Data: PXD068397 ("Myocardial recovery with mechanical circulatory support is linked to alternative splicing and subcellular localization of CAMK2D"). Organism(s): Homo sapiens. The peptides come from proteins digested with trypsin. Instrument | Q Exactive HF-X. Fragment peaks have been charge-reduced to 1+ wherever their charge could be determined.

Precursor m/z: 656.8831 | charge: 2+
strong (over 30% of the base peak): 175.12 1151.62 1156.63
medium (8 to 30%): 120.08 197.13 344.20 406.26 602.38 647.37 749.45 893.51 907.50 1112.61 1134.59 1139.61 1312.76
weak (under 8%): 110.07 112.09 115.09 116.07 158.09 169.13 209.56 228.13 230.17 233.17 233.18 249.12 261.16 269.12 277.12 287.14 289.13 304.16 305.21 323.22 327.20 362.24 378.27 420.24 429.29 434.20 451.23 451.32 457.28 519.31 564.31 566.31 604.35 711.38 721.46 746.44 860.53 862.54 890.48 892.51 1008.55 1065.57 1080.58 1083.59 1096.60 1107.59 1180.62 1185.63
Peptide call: [+304.2071]-TPVFIFER
Chance of being right: 99%
PTMs: a TMTpro tag on the N-terminus | Molecular formula: C57[13C]7H98N12[15N]2O15 | Precursor mass error: +0.4 ppm | Backbone bonds with an ion: 6 of 7 | Source protein: E3 ubiquitin-protein ligase UBR4 (UBR4, Q5T4S7) | Location: 4327-4334 | Protein's organism: Homo sapiens
Fragment ions:
imm R-NH3: 112.09
imm F: 120.08
y1-NH3: 158.09
y1: 175.12
y2-NH3: 287.14
y2: 304.16
cleaved tag: 305.21
PVF internal: 344.20
a1: 378.27
b1: 406.26
y3-NH3: 434.20
y3: 451.23
PVFI internal: 457.28
y4: 564.31
b3: 602.38
PVFIF internal: 604.35
y5: 711.38
a4: 721.46
b4: 749.45
b5: 862.54
y7-NH3: 890.48
y7: 907.50
prec: 1312.76